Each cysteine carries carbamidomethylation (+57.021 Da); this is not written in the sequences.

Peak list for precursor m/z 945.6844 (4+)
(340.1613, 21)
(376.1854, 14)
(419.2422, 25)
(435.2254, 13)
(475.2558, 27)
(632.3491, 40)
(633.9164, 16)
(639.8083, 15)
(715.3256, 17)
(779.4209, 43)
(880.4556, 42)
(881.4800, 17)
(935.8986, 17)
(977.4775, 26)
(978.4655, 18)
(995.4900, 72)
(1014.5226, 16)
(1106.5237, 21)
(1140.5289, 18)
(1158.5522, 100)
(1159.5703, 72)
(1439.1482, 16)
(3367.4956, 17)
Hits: {"VFLDPNQYQQDMTNTIQNGAEDVYDTFNVIMR": "strong, 90%"}
Explained intensity: 65%
Backbone bonds with an ion: 8 of 31
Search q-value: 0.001
Neutral mass: 3778.708 Da
Assigned peaks: 340.1613 -> internal PNQ, 376.1854 -> internal FLD, 419.2422 -> y3, 475.2558 -> b4, 632.3491 -> y5, 779.4209 -> y6, 880.4556 -> y7, 977.4775 -> b8, 978.4655 -> y8-NH3, 995.4900 -> y8, 1140.5289 -> y9-H2O, 1158.5522 -> y9

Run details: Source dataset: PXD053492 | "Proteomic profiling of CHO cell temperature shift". This sample is of Cricetulus griseus origin. The study asks how lowering culture temperature changes the proteome of a monoclonal antibody-producing CHO-K1 cell line. Shake-flask cultures were grown at 37 °C, and after 48 h some flasks were shifted to 31 °C while the others stayed at 37 °C. Cells were sampled for label-free LC-MS/MS proteomics. Recorded for this sample: strain: CHO-K1 (monoclonal antibody producing); material: cells; medium: SFM-II; treatment: 37 °C (no shift). The proteins were cleaved with trypsin. Fragmentation was carried out by HCD, with Orbitrap Eclipse as the instrument.